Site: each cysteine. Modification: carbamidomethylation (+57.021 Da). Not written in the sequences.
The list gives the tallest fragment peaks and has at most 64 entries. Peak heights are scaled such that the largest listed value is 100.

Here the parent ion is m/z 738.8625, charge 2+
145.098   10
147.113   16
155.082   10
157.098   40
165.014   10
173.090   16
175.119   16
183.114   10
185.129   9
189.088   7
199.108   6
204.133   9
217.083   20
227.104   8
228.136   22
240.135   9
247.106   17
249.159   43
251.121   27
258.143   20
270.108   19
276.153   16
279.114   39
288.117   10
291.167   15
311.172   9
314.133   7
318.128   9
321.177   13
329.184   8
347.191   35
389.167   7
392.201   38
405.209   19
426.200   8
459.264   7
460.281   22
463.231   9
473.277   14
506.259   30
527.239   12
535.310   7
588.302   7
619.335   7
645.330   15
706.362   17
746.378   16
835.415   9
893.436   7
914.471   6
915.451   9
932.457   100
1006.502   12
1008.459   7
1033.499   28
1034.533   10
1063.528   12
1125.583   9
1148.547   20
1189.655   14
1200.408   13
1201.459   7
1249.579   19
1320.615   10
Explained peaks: {"147.113": "y1", "204.133": "y2", "291.167": "y3", "405.209": "y4", "506.259": "y5", "619.335": "y6", "706.362": "y7", "835.415": "y8", "932.457": "y9", "1033.499": "y10", "1148.547": "y11", "1249.579": "y12", "1320.615": "y13", "157.098": "b2", "228.136": "b3", "329.184": "b4", "914.471": "y9-H2O", "915.451": "y9-NH3", "311.172": "b4-H2O", "426.200": "b5-H2O", "527.239": "b6-H2O", "145.098": "internal AT-CO", "155.082": "internal AT-H2O", "173.090": "internal AT", "189.088": "internal TD-CO", "199.108": "internal TP", "217.083": "internal TD", "227.104": "internal PE", "270.108": "internal ATD-H2O", "288.117": "internal ATD", "314.133": "internal DTP", "318.128": "internal TDT", "389.167": "internal ATDT"}
Ranked matches:
1. GVATDTPESLTNSGK, 0.99
Precursor mass error: +0.1 ppm | Share of listed intensity explained: 53% | Cleavages seen: 13 of 14 | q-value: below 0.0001 | Precursor neutral mass: 1475.710 Da

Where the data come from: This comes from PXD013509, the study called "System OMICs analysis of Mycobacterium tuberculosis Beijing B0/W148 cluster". Organism(s): Mycobacterium tuberculosis. Experimental condition: material: cells; medium: Middlebrook 7H9 with OADC; extract: whole-cell lysate, in-gel trypsin digest. The sample was digested using trypsin. Source instrument: Q Exactive.